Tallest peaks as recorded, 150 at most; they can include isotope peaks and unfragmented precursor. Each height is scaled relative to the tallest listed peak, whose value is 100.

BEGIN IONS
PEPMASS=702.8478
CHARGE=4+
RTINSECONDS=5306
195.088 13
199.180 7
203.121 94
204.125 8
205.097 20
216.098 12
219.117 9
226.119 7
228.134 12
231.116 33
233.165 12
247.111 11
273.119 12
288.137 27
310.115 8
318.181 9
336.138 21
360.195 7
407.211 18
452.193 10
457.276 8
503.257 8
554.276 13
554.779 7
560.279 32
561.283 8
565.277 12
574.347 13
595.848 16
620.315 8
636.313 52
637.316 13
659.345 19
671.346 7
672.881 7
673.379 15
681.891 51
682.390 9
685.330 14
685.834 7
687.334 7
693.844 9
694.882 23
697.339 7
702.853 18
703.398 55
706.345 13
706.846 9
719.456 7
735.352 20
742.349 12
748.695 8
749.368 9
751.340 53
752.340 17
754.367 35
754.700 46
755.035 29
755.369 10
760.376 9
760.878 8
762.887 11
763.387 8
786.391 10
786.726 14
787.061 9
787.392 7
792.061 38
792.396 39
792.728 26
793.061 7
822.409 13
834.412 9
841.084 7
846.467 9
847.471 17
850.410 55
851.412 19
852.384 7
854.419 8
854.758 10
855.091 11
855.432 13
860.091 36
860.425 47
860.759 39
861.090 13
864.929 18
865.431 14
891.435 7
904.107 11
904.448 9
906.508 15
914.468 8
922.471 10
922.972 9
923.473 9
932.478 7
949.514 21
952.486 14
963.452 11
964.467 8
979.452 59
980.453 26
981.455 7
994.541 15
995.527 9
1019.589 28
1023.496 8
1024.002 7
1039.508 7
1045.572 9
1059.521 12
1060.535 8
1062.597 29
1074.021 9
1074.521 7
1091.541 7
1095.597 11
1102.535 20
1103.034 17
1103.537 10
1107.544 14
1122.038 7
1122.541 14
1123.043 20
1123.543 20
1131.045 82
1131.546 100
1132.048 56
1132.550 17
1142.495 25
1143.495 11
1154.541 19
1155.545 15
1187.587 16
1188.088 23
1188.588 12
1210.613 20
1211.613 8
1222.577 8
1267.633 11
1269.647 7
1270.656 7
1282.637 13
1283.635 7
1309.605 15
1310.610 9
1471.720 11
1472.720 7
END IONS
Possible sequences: {"VMGFIGGTSDRPAPISDKEVDAIM(+31.99)NR": "85%"}
Modified residues: dioxidation on M24
Calculated mass: 2807.3582 Da
Share of listed intensity explained: 61%
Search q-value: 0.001
Measured neutral mass: 2807.362 Da
Order taken from the database: V1-M2, R11-A13, E19-V20, M24-R26
Fragment ions: y3 (452.193) | y4 (565.277) | y5 (636.313) | y6 (751.340) | y8 (979.452) | y9 (1107.544) | y9++ (554.276) | y10 (1222.577) | y11 (1309.605) | y13++ (760.376) | y16++ (922.471) | y18++ (1023.496) | y19++ (1074.021) | y20++ (1102.535) | y20+++ (735.352) | y21++ (1131.045) | y21+++ (754.367) | y22++ (1187.587) | y22+++ (792.061) | y23+++ (841.084) | y24+++ (860.091) | b2 (231.116) | b3 (288.137) | b9 (850.410) | b14++ (693.844) | b22++ (1122.541) | b22+++ (748.695) | b23+++ (786.391) | y21-H2O++ (1122.038) | b14-NH3++ (685.330) | a2 (203.121) | GF internal (205.097) | GGT internal (216.098) | IGG internal (228.134) | GFI internal (318.181) | MGF internal (336.138) | a2 iso1 (204.125) | y9++ iso1 (554.779) | y5 iso1 (637.316) | b14-NH3++ iso1 (685.834) | y6 iso1 (752.340) | y21+++ iso1 (754.700) | y21+++ iso2 (755.035) | y21+++ iso3 (755.369) | y13++ iso1 (760.878) | b23+++ iso1 (786.726) | b23+++ iso2 (787.061) | b23+++ iso3 (787.392) | y22+++ iso1 (792.396) | y22+++ iso2 (792.728) | y22+++ iso3 (793.061) | b9 iso1 (851.412) | y24+++ iso1 (860.425) | y24+++ iso2 (860.759) | y24+++ iso3 (861.090) | y16++ iso1 (922.972) | y16++ iso2 (923.473) | y8 iso1 (980.453) | y8 iso2 (981.455) | y18++ iso1 (1024.002) | y19++ iso1 (1074.521) | y20++ iso1 (1103.034) | y20++ iso2 (1103.537) | b22++ iso1 (1123.043) | b22++ iso2 (1123.543) | y21++ iso1 (1131.546) | y21++ iso2 (1132.048) | y21++ iso3 (1132.550) | y22++ iso1 (1188.088) | y22++ iso2 (1188.588) | y11 iso1 (1310.610)

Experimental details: enzyme=trypsin. The measurements used Q Exactive HF as the mass spectrometer and HCD for fragmentation.